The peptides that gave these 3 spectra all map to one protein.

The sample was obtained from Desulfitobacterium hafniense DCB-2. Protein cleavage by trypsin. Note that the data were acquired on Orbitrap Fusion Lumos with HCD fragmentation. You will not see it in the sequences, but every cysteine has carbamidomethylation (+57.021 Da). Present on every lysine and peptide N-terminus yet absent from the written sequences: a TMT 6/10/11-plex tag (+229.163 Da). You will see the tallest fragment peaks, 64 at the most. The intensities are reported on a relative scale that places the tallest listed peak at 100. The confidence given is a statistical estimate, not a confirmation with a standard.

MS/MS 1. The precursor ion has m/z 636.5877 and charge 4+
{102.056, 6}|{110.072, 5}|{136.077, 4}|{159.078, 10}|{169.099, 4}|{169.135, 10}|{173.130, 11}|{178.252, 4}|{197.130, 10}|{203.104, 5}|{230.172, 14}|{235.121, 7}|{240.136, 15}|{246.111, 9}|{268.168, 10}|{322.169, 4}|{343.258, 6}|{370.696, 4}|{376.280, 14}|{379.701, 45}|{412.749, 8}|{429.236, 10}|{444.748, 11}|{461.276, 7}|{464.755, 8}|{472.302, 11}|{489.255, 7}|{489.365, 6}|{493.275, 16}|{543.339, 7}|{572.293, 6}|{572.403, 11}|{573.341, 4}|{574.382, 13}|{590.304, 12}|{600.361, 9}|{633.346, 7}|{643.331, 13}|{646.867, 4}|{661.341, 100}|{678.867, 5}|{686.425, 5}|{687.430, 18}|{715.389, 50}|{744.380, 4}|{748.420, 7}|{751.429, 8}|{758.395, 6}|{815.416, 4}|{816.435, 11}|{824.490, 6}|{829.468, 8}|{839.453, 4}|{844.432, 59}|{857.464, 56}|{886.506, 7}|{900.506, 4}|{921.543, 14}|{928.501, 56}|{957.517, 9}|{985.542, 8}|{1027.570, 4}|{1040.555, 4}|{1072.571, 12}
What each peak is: 376.28: y(1) +K, 489.37: y(2) +L, 751.43: y(4) +DM[Oxidation], 444.75: y(5)(2+) +H, 985.54: y(6) +P, 493.28: y(6)(2+), 678.87: y(10)(2+), 343.26: b(1) +I, 472.30: b(2) +E, 543.34: b(3) +A, 600.36: b(4) +G, 715.39: b(5) +D, 844.43: b(6) +E, 957.52: b(7) +L, 572.40: y(3)-CH4SO, 687.43: y(4)-CH4SO, 824.49: y(5)-CH4SO, 412.75: y(5)-CH4SO(2+), 921.54: y(6)-CH4SO, 461.28: y(6)-CH4SO(2+), 646.87: y(10)-CH4SO(2+), 1040.56: b(8)-H2O, 816.44: a(6), 102.06: imm. E, 110.07: imm. H, 230.17: whole tag
Interpretation: IEAGDELTEGSINPHDM[Oxidation]LK, probability 99%

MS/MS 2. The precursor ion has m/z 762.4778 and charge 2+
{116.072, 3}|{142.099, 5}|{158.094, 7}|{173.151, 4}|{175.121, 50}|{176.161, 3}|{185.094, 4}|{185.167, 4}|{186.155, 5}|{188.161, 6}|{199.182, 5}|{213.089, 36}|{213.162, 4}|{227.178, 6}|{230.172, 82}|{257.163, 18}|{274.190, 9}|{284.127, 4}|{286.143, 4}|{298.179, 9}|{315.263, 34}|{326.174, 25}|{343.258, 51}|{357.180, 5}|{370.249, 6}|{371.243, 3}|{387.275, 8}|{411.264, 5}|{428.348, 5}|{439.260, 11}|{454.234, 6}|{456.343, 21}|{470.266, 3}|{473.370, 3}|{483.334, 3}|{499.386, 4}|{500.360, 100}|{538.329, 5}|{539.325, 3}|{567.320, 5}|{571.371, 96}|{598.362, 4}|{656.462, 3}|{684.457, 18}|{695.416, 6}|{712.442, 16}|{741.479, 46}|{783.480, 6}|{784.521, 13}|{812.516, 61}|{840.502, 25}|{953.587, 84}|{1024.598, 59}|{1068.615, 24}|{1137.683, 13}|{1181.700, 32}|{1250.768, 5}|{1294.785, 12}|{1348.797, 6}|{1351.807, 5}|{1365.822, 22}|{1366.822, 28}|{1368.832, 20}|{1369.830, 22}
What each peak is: 175.12: y(1) +R, 274.19: y(2) +V, 387.28: y(3) +I, 500.36: y(4) +I, 712.44: y(6) +PD, 783.48: y(7) +A, 840.50: y(8) +G, 953.59: y(9) +L, 1068.62: y(10) +D, 1181.70: y(11) +L, 343.26: b(1) +L, 456.34: b(2) +L, 571.37: b(3) +D, 684.46: b(4) +L, 741.48: b(5) +G, 812.52: b(6) +A, 1024.60: b(8) +PD, 1137.68: b(9) +I, 1250.77: b(10) +I, 158.09: y(1)-NH3, 257.16: y(2)-NH3, 370.25: y(3)-NH3, 483.33: y(4)-NH3, 598.36: y(5)-NH3, 695.42: y(6)-NH3, 315.26: a(1), 428.35: a(2), 656.46: a(4), 784.52: a(6), 185.09: int(PD-CO), 185.17: int(IV-CO), 199.18: int(II-CO), 213.09: int(PD), 213.16: int(IV), 227.18: int(II), 284.13: int(APD), 286.14: int(DLG), 326.17: int(PDI), 357.18: int(DLGA), 439.26: int(PDII), 538.33: int(PDIIV), 230.17: whole tag
Interpretation: LLDLGAPDIIVR, probability 99%

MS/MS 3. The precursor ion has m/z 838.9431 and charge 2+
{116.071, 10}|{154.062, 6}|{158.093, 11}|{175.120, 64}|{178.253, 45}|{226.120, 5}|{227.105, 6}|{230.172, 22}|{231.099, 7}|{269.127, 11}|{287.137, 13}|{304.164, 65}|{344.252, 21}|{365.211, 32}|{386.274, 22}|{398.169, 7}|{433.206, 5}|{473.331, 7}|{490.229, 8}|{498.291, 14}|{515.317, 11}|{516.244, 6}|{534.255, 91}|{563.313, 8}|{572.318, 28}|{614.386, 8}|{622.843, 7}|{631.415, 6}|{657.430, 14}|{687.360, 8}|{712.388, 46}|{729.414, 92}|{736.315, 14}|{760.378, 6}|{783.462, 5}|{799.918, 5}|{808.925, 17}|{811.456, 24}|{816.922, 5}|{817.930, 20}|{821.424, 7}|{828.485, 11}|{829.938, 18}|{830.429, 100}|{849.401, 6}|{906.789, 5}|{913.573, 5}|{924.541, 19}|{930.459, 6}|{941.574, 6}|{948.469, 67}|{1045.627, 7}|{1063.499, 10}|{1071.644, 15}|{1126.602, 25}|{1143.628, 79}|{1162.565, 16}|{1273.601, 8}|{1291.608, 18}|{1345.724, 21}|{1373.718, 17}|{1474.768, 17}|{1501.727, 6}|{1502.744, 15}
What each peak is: 175.12: y(1) +R, 304.16: y(2) +E, 433.21: y(3) +E, 534.26: y(4) +T, 736.32: y(6) +SD, 849.40: y(7) +I, 948.47: y(8) +V, 1063.50: y(9) +D, 1162.57: y(10) +V, 1291.61: y(11) +E, 386.27: b(1) +R, 515.32: b(2) +E, 614.39: b(3) +V, 729.41: b(4) +D, 828.49: b(5) +V, 941.57: b(6) +I, 1143.63: b(8) +SD, 572.32: b(8)(2+), 622.84: b(9)(2+) +T, 1373.72: b(10) +E, 687.36: b(10)(2+), 158.09: y(1)-NH3, 287.14: y(2)-NH3, 516.24: y(4)-H2O, 930.46: y(8)-H2O, 1273.60: y(11)-H2O, 498.29: b(2)-NH3, 712.39: b(4)-NH3, 811.46: b(5)-NH3, 924.54: b(6)-NH3, 1126.60: b(8)-NH3, 563.31: b(8)-H2O(2+), 913.57: a(6), 1345.72: a(10), 829.94: precursor-H2O(2+), 830.43: precursor-NH3(2+), 231.10: int(TE), 230.17: whole tag
Interpretation: REVDVISDTEER, probability 99%

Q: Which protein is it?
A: DNA-directed RNA polymerase subunit beta' (rpoC, Q250N9).

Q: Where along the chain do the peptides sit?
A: LLDLGAPDIIVR (277-288), REVDVISDTEER (948-959), IEAGDELTEGSINPHDMLK (978-996).

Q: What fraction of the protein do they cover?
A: 43 out of 1161 residues (4%).